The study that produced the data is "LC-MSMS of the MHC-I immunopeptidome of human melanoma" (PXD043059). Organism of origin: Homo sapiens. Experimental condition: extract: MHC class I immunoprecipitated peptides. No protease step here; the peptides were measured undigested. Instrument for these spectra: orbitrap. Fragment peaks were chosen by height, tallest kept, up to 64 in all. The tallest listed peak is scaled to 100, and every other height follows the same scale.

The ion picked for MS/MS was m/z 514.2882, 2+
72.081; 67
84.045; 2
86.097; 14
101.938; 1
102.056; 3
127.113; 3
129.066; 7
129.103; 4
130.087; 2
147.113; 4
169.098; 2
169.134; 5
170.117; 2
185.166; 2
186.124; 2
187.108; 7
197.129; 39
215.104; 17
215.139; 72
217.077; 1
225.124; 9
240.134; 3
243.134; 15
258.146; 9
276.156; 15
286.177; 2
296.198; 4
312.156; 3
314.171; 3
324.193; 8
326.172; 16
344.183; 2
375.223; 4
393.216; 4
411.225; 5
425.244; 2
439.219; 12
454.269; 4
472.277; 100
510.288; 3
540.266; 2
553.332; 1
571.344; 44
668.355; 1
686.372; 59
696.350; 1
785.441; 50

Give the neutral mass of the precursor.
Neutral mass = 2 × (m/z − 1.00728) = 1026.562 Da.

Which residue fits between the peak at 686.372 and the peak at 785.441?
The gap equals 99.069 and corresponds to valine (V), which has a residue mass of 99.068.

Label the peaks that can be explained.
y1 +K	147.11
y2 +E	276.16
y3 +V	375.22
y4 +P	472.28
y5 +V	571.34
y5++	286.18
y6 +D	686.37
y7 +V	785.44
b2 +EI	243.13
y1-H2O	129.10
y1-NH3	130.09
y2-H2O	258.15
y4-H2O	454.27
y5-H2O	553.33
y6-H2O	668.36
b2-H2O	225.12
b3-H2O	324.19
b4-H2O	439.22
a1	102.06
a2	215.14
internal VP-CO	169.13
internal VD-CO	187.11
internal VP	197.13
internal VD	215.10
internal VPV	296.20
internal DVP	312.16
internal VDV	314.17
internal PVE	326.17
internal VDVP	411.23
imm. V	72.08
imm. E-H2O	84.05
imm. L/I	86.10

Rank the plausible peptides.
EIVDVPVEK (0.99)